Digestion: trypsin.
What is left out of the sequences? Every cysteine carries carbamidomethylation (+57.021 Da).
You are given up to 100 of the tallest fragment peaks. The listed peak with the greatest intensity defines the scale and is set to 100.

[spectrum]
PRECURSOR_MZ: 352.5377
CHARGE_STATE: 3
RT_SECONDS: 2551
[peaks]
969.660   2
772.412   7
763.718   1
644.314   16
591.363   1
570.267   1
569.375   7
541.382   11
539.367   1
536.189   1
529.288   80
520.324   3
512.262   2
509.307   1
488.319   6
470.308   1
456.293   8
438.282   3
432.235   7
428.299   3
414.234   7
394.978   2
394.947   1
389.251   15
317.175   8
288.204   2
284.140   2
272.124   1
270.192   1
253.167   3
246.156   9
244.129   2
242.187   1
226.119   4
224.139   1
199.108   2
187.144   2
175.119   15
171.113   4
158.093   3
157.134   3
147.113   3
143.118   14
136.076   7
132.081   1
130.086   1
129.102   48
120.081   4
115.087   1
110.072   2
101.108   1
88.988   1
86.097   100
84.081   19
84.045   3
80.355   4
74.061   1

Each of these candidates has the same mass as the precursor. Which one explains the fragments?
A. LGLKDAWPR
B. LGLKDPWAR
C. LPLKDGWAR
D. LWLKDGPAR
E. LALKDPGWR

B (LGLKDPWAR). Matching b and y ions: 5 for A, 7 for B, 3 for C, 2 for D and 1 for E.

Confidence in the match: 0.99
Marked peaks: 84.081 imm(K-17), 86.097 imm(L/I), 101.108 imm(K), 143.118 a2, 158.093 y1-17, 171.113 b2, 175.119 y1, 242.187 int LK, 244.129 int KD, 246.156 y2, 284.140 int PW, 414.234 int GLKD, 432.235 y3, 509.307 b5-18, 512.262 y4-17, 529.288 y4, 644.314 y5, 772.412 y6